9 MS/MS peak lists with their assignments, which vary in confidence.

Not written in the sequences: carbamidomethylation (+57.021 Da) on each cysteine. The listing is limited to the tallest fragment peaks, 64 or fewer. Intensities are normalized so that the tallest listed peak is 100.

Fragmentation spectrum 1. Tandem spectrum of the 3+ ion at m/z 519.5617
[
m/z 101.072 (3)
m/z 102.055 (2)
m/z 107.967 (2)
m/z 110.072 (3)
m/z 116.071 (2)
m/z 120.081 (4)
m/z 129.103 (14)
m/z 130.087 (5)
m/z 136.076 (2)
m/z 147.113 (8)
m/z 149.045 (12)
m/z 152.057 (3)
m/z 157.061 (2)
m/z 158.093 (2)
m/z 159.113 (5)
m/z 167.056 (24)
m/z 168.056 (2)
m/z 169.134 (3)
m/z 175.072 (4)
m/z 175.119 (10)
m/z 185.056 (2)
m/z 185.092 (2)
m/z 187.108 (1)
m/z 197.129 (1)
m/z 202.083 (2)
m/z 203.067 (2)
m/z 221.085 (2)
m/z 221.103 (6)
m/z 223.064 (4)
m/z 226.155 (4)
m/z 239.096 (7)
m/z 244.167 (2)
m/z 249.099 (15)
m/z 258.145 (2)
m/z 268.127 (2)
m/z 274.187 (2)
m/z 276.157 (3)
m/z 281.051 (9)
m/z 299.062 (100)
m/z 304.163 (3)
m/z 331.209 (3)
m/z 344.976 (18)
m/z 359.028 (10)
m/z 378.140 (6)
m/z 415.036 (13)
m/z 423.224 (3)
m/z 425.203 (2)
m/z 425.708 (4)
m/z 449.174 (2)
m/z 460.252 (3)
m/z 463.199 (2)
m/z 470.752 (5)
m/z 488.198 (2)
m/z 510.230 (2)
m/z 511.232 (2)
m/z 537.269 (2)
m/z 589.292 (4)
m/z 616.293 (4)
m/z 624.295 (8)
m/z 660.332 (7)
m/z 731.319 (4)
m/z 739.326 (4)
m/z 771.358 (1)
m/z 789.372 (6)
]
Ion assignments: imm(E) = 102.055; imm(F) = 120.081; y1-18 = 129.103; y1-17 = 130.087; y1 = 147.113; b2 = 226.155; y2-18 = 258.145; y2 = 276.157; y3 = 423.224; y4 = 537.269; b6 = 616.293; y5 = 624.295; b7 = 731.319; y6 = 739.326
Peptide matches:
1) KPSTSDDSDSNFEK | strong, 90%
Protein match: DNA topoisomerase 2-alpha (TOP2A, P11388)
Taxon: Homo sapiens
Observed mass: 1555.663 Da

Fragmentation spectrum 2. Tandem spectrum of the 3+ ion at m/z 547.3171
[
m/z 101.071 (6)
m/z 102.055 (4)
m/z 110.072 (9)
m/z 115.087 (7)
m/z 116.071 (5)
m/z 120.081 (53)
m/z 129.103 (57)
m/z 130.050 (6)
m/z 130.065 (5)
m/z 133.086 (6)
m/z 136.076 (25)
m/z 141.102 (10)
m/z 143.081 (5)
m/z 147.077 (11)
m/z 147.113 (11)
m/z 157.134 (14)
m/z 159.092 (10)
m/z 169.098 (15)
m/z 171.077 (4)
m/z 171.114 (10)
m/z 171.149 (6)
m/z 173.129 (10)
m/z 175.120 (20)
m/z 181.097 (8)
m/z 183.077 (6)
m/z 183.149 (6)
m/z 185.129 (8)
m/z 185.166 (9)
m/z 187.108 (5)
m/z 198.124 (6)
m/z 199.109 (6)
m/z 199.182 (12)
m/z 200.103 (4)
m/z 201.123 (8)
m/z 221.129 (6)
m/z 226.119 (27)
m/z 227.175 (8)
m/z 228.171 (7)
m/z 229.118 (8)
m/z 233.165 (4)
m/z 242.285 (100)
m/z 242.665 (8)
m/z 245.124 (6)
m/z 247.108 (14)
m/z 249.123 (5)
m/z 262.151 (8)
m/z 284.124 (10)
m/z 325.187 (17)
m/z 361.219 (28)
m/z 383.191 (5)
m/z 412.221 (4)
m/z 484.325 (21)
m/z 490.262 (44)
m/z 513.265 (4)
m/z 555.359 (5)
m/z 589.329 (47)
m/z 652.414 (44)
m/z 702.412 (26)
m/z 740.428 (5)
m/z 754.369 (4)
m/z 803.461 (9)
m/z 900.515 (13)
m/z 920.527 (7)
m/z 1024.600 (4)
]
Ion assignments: imm(Q) = 101.071; imm(E) = 102.055; y1 = 175.120; b2 = 228.171; y2-17 = 245.124; y2 = 262.151; VPQ internal = 325.187; y3 = 361.219; PQVS internal = 412.221; y4 = 490.262; PQVST internal = 513.265; y5 = 589.329; y6 = 702.412; b7 = 740.428; y7 = 803.461; y8 = 900.515; b9-18 = 920.527
Peptide matches:
1) KVPQVSTPTLVEVSR | very strong, 99%
Observed mass: 1638.929 Da

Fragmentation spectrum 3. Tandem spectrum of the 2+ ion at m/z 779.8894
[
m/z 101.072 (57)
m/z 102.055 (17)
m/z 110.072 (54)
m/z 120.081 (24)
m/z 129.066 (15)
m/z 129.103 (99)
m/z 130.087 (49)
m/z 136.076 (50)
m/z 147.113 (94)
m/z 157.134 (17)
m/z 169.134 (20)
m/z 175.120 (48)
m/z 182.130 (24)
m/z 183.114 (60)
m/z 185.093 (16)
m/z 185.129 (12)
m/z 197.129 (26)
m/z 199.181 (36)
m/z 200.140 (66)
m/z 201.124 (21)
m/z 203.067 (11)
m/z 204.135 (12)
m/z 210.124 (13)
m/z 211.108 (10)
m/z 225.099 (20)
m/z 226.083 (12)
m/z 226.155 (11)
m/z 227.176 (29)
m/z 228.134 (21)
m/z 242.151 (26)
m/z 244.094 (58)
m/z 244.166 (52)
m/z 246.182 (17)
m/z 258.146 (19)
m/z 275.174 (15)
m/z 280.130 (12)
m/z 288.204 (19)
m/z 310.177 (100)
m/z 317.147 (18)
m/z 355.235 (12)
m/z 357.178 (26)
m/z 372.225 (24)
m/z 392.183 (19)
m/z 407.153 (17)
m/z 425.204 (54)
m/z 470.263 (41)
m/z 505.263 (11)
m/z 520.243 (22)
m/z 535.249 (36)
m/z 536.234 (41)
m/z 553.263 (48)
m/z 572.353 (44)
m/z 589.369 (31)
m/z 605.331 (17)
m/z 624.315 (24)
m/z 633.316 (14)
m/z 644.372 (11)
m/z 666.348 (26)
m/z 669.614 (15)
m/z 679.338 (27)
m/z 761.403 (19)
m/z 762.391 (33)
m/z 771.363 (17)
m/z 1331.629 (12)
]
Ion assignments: a1 = 101.072; imm(E) = 102.055; y1-18 = 129.103; y1-17 = 130.087; y1 = 147.113; a2 = 200.140; b2-18 = 210.124; b2-17 = 211.108; b2 = 228.134; y2-17 = 258.146; y2 = 275.174; y5 = 644.372; y12 = 1331.629
Peptide matches:
1) QVSGGEDEIQQLQK | strong, 90%
Protein match: Nipped-B-like protein (NIPBL, Q6KC79)
Taxon: Homo sapiens
Observed mass: 1557.764 Da

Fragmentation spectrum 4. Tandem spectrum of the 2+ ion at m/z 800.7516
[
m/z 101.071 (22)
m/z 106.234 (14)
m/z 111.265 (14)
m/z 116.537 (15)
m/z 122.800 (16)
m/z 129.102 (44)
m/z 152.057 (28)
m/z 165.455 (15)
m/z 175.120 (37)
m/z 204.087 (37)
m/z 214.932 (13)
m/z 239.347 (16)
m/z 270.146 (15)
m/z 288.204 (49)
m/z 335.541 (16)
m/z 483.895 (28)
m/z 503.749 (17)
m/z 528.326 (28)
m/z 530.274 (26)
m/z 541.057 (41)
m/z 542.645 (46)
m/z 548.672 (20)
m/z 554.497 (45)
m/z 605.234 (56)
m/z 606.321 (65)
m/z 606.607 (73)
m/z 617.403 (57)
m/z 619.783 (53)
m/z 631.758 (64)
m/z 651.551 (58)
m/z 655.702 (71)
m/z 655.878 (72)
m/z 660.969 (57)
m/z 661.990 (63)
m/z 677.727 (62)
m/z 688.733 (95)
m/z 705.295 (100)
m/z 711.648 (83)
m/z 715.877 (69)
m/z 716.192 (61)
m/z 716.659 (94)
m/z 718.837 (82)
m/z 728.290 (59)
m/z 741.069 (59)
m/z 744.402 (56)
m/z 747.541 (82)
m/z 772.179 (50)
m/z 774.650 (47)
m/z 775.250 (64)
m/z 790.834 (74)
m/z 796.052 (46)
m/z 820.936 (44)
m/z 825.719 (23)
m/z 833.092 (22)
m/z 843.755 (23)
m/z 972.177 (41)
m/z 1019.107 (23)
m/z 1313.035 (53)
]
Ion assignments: no ion series assigned
Peptide matches: not identified
Observed mass: 1599.489 Da

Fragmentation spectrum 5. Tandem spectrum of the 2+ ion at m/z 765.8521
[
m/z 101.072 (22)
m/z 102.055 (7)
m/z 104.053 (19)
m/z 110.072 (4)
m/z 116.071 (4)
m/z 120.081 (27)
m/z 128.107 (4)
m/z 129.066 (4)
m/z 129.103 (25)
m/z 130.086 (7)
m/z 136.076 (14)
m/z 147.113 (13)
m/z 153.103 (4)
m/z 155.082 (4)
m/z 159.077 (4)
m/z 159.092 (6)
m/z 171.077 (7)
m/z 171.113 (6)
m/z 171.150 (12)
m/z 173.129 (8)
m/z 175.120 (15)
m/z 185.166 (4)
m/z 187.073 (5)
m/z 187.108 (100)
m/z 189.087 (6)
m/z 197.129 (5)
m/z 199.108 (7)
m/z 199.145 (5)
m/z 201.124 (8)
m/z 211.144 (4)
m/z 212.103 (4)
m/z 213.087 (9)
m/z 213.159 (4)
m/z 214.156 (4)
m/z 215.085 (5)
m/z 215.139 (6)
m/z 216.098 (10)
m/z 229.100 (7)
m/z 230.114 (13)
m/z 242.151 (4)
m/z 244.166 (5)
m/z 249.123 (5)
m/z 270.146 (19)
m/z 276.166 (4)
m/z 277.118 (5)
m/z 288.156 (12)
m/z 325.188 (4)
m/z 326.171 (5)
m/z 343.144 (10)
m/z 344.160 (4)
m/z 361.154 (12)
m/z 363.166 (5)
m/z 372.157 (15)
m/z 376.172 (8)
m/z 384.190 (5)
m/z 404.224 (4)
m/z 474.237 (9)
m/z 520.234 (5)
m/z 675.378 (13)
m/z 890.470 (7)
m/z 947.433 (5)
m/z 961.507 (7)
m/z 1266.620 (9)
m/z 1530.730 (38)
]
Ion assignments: no ion series assigned
Peptide matches: not identified
Observed mass: 1529.690 Da

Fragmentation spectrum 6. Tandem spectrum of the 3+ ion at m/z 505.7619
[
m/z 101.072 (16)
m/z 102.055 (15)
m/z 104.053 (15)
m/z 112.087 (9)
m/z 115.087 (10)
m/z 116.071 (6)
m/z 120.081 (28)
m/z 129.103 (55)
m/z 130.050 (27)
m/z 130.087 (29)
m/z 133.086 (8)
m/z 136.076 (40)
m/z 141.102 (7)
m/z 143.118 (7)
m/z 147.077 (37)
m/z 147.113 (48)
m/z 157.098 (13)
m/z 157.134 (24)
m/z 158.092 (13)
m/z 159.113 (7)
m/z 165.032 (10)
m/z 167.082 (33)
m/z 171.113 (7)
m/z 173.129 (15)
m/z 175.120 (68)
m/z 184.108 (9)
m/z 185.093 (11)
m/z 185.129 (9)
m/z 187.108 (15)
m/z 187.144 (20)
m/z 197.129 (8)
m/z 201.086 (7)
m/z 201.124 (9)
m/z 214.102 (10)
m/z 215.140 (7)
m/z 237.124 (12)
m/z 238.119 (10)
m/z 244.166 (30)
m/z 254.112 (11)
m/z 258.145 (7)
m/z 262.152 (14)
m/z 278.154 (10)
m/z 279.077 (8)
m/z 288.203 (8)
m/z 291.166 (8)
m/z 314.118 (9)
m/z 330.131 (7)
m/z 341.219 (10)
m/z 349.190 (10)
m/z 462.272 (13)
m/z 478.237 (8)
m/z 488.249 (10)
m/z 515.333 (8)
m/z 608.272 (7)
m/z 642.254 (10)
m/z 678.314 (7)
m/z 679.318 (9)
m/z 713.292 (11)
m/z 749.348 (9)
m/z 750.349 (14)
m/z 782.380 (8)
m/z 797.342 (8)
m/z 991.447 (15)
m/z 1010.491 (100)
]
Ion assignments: no ion series assigned
Peptide matches: unknown
Observed mass: 1514.264 Da

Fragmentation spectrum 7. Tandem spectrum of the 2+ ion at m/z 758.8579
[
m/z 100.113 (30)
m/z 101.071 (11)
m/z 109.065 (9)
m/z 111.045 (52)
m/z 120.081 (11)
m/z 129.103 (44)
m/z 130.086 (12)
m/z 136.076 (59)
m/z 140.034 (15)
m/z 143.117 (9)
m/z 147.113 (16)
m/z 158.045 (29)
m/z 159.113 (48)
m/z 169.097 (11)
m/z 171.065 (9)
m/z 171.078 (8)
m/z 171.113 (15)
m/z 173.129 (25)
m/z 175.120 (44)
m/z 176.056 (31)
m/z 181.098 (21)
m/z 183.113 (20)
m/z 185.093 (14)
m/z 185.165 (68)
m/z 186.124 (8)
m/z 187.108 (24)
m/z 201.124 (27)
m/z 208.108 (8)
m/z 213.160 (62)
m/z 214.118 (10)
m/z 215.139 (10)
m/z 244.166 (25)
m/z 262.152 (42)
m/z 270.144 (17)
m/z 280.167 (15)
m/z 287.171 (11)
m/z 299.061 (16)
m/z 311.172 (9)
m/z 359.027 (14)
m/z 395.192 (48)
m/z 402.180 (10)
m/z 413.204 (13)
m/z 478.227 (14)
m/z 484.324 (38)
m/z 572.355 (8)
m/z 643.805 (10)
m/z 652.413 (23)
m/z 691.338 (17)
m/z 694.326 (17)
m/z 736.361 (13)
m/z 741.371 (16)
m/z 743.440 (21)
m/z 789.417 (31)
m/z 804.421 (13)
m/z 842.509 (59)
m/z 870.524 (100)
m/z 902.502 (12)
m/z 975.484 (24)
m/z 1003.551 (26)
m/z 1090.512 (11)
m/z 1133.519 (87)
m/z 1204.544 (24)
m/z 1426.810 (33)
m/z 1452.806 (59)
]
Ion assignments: no ion series assigned
Peptide matches: unassigned
Observed mass: 1515.701 Da

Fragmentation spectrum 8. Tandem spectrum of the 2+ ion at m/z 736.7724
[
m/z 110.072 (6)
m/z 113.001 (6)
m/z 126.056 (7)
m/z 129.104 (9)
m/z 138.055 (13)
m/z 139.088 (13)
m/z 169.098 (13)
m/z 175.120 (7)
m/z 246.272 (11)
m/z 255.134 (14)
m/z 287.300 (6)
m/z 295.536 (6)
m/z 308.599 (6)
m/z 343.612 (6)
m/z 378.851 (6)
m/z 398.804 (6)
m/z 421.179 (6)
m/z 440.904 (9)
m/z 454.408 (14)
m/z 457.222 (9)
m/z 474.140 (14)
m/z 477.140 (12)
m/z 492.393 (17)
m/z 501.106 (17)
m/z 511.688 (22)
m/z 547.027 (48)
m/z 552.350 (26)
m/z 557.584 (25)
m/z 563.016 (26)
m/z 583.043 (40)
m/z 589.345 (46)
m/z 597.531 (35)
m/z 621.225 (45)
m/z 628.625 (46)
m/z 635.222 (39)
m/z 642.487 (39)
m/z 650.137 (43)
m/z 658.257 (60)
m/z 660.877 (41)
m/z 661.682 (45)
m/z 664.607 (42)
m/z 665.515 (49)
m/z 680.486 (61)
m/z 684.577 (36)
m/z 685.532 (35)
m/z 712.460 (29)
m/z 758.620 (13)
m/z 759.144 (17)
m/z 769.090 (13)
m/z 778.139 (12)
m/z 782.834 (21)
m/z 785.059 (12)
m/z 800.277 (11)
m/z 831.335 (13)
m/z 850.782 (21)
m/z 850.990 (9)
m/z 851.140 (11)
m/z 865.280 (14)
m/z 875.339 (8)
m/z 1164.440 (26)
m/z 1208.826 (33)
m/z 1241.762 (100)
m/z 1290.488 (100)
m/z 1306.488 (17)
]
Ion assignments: no ion series assigned
Peptide matches: no peptide assigned
Observed mass: 1471.530 Da

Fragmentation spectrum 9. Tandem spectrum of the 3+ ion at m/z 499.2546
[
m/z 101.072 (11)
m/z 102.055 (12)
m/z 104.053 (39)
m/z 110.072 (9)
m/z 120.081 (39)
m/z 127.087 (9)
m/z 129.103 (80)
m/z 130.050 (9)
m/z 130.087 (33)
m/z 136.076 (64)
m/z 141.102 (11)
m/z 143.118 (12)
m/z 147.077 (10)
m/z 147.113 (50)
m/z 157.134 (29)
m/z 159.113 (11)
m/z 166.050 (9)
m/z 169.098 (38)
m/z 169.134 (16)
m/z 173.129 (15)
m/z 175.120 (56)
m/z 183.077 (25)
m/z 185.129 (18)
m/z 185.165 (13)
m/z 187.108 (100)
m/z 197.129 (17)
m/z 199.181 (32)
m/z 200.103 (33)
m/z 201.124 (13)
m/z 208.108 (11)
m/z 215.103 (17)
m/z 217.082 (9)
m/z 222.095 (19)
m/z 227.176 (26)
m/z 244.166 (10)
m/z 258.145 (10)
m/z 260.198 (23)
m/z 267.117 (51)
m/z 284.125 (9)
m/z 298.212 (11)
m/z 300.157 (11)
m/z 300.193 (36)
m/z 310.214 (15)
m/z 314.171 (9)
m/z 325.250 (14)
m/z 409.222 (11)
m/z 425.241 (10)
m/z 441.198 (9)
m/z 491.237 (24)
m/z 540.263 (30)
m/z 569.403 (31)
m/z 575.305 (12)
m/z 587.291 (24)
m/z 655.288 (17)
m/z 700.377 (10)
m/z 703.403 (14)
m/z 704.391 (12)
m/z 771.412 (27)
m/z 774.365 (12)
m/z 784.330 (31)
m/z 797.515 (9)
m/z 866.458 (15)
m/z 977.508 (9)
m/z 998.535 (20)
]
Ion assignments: imm(E) = 102.055; imm(M) = 104.053; y1-18 = 129.103; y1-17 = 130.087; imm(Y) = 136.076; y1 = 147.113; y3^2 = 159.113; y2 = 260.198; EGL internal = 300.157; y3-17 = 300.193; y5 = 575.305; y6 = 703.403; y7 = 866.458
Peptide matches:
1) DAAPKM(ox)YKEEGLK | moderate, 75%
Observed mass: 1494.742 Da

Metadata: Derived from Homo sapiens. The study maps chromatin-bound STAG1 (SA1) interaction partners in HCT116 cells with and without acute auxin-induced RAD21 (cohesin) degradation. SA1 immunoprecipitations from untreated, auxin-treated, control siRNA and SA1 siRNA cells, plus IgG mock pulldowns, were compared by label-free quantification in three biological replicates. Enzyme used for proteolysis: trypsin. The instrument used was Q Exactive. The peak lists were processed by MaxQuant, which moves fragments of known charge to their 1+ m/z.